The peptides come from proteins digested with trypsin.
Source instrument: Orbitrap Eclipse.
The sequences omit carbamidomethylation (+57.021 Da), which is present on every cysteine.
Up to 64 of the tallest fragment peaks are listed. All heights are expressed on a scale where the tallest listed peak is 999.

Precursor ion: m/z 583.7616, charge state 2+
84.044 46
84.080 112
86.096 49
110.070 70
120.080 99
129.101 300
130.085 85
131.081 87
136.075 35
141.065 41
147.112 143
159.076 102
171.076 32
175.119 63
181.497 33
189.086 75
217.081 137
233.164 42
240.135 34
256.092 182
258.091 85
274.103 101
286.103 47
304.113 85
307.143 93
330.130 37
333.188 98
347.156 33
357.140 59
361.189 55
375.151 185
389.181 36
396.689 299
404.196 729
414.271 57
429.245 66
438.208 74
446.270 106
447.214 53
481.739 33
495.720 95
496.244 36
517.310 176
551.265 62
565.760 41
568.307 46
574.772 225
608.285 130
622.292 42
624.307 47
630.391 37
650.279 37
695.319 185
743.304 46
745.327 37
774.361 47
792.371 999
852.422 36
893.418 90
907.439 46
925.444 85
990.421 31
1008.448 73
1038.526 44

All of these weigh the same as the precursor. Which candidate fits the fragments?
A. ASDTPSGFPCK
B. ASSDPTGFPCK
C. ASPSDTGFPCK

ASDTPSGFPCK, candidate A. Series b and y, matched ions: 14 for A, 7 for B and 7 for C.

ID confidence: 99%
Peak annotations: 792.37 [y7] | 404.20 [y3] | 129.10 [y1-H2O] | 396.69 [y7^2] | 375.15 [b4] | 695.32 [y6] | 256.09 [b3-H2O] | 147.11 [y1] | 217.08 [int(DT)] | 608.29 [y5] | 84.08 [imm K-NH3] | 159.08 [b2] | 274.10 [b3] | 120.08 [imm F] | 495.72 [y9-H2O^2] | 307.14 [y2] | 893.42 [y8] | 131.08 [a2] | 258.09 [int(PC)] | 304.11 [int(SDT)] | 130.09 [y1-NH3] | 189.09 [int(DT-CO)] | 438.21 [y8-H2O^2] | 1008.45 [y9] | 551.27 [y4] | 357.14 [b4-H2O] | 447.21 [y8^2] | 286.10 [int(SDT-H2O)] | 774.36 [y7-H2O] | 141.07 [b2-H2O] | 389.18 [int(PSGF)] | 347.16 [a4]